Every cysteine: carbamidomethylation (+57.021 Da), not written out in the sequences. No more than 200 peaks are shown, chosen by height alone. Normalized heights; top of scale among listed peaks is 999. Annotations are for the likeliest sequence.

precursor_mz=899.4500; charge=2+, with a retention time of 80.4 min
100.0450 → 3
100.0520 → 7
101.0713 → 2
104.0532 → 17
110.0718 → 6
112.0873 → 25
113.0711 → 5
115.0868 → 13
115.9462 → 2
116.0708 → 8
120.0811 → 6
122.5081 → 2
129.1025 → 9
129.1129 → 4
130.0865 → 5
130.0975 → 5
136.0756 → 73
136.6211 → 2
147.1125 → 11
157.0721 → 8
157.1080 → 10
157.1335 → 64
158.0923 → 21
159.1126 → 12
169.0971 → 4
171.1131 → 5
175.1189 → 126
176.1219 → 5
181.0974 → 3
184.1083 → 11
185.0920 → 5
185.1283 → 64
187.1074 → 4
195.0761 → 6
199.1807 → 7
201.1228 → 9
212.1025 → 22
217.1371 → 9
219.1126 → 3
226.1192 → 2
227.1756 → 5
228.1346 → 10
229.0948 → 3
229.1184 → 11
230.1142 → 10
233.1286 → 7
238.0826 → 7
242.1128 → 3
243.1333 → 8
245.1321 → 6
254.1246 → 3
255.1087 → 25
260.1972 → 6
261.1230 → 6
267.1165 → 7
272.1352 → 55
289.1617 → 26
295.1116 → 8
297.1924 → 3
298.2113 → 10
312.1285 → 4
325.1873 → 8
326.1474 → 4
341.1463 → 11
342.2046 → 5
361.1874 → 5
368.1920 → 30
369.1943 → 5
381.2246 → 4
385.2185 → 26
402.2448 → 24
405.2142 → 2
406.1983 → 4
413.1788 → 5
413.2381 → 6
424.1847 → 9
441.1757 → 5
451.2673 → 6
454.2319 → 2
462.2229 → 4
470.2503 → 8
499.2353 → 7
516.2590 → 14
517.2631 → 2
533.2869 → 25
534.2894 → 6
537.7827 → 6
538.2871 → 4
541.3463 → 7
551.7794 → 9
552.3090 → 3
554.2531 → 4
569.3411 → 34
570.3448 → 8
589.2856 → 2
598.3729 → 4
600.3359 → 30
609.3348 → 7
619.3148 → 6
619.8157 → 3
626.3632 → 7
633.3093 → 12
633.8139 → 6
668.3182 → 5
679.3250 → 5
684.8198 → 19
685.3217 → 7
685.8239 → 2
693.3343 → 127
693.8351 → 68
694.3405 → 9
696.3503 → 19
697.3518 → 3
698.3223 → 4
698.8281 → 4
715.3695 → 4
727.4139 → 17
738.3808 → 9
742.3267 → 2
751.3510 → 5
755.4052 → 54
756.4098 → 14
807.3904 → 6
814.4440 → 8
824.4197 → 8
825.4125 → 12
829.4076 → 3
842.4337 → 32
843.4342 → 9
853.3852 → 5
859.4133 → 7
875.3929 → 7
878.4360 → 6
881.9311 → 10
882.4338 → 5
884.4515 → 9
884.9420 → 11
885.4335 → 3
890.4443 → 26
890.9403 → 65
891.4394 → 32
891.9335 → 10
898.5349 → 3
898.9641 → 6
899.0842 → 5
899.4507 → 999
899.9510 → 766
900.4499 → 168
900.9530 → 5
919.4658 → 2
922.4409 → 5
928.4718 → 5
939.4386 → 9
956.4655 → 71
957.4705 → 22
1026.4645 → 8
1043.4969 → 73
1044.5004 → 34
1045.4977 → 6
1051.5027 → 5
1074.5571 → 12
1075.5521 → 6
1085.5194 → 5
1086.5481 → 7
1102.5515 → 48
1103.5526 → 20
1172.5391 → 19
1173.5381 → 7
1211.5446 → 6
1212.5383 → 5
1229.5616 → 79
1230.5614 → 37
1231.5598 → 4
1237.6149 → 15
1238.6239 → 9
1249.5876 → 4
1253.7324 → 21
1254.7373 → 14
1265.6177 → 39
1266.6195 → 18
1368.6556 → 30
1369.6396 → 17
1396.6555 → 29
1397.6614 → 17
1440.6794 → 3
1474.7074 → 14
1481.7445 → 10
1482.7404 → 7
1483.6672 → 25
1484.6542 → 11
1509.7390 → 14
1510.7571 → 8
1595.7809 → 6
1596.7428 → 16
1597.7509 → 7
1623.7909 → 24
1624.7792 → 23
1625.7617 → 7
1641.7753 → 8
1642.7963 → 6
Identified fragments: y1+ +R at 175.1189 | y2+ +N at 289.1617 | y3+ +L at 402.2448 | y4+ +M at 533.2869 | y5+ +Y at 696.3503 | y6+ +Y at 859.4133 | y7+ +P at 956.4655 | y8+ +S at 1043.4969 | y9+ +E at 1172.5391 | y10+ +G at 1229.5616 | y11++ +R at 693.3343 | y13++ +LD at 807.3904 | b2+ +AL at 185.1283 | b3+ +L at 298.2113 | b4+ +D at 413.2381 | b5+ +R at 569.3411 | b6+ +G at 626.3632 | b7+ +E at 755.4052 | b8+ +S at 842.4337 | b9++ +P at 470.2503 | b10+ +Y at 1102.5515 | b10++ at 551.7794 | b11+ +Y at 1265.6177 | b11++ at 633.3093 | b12+ +M at 1396.6555 | b13+ +L at 1509.7390 | b14+ +N at 1623.7909 | y1-H2O+ at 157.1080 | y1-NH3+ at 158.0923 | y2-NH3+ at 272.1352 | y3-NH3+ at 385.2185 | y4-NH3+ at 516.2590 | y5-NH3+ at 679.3250 | y7-NH3+ at 939.4386 | y8-NH3+ at 1026.4645 | y10-H2O+ at 1211.5446 | y11-NH3++ at 684.8198 | y12-NH3+ at 1483.6672 | y13-NH3+ at 1596.7428 | b5-NH3+ at 552.3090 | b6-NH3+ at 609.3348 | b7-NH3+ at 738.3808 | b8-H2O+ at 824.4197 | b8-NH3+ at 825.4125 | b10-NH3+ at 1085.5194 | a2+ at 157.1335 | a5+ at 541.3463 | a7+ at 727.4139 | a8+ at 814.4440 | a10+ at 1074.5571 | a11+ at 1237.6149 | a12+ at 1368.6556 | a13+ at 1481.7445 | a14+ at 1595.7809 | p-H2O++ at 890.4443 | p-NH3++ at 890.9403 | p++ at 899.4507 | int(SP) at 185.0920 | int(LL-CO) at 199.1807 | int(LD-CO) at 201.1228 | int(ML-CO) at 217.1371 | int(LL) at 227.1756 | int(LN) at 228.1346 | int(LD) at 229.1184 | int(PY-CO) at 233.1286 | int(ML) at 245.1321 | int(PY) at 261.1230 | int(YM-CO) at 267.1165 | int(YM) at 295.1116 | int(LLD) at 342.2046 | int(PYY) at 424.1847 | immonium M at 104.0532 | immonium R-NH3 at 112.0873 | immonium R at 129.1129 | immonium Y at 136.0756 | y1+ M+1 at 176.1219 | y4-NH3+ M+1 at 517.2631 | y4+ M+1 at 534.2894 | b5+ M+1 at 570.3448 | b11++ M+1 at 633.8139 | y11-NH3++ M+1 at 685.3217 | y11-NH3++ M+2 at 685.8239 | y11++ M+1 at 693.8351 | y11++ M+2 at 694.3405 | y5+ M+1 at 697.3518 | b7+ M+1 at 756.4098 | b8+ M+1 at 843.4342 | p-NH3++ M+1 at 891.4394 | p-NH3++ M+2 at 891.9335 | p++ M+1 at 899.9510 | p++ M+2 at 900.4499 | p++ M+3 at 900.9530 | y7+ M+1 at 957.4705 | y8+ M+1 at 1044.5004 | y8+ M+2 at 1045.4977 | a10+ M+1 at 1075.5521 | b10+ M+1 at 1103.5526 | y9+ M+1 at 1173.5381 | y10-H2O+ M+1 at 1212.5383 | y10+ M+1 at 1230.5614 | y10+ M+2 at 1231.5598 | a11+ M+1 at 1238.6239 | b11+ M+1 at 1266.6195 | b12+ M+1 at 1397.6614 | a13+ M+1 at 1482.7404 | y13-NH3+ M+1 at 1597.7509
Putative peptide: ALLDRGESPYYMLNR
ID confidence: 99%
Alternative assignments: none
Modifications: none
Chemical formula: C79H124N22O24S
Calculated monoisotopic mass: 1796.8880 Da
Backbone bonds with an ion: 13 of 14
Precursor neutral mass: 1796.885 Da
Order not fixed by the main ion series: A1-L2

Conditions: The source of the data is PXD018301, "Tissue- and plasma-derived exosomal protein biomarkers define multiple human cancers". Organisms in this study: Homo sapiens and Mus musculus. The sample: strain: Pan02 (pancreatic cancer cell line); material: exosomes from cell culture supernatant; extract: sequential ultracentrifugation, tryptic digest. Protein digestion was performed with trypsin. Fragmentation was carried out by HCD.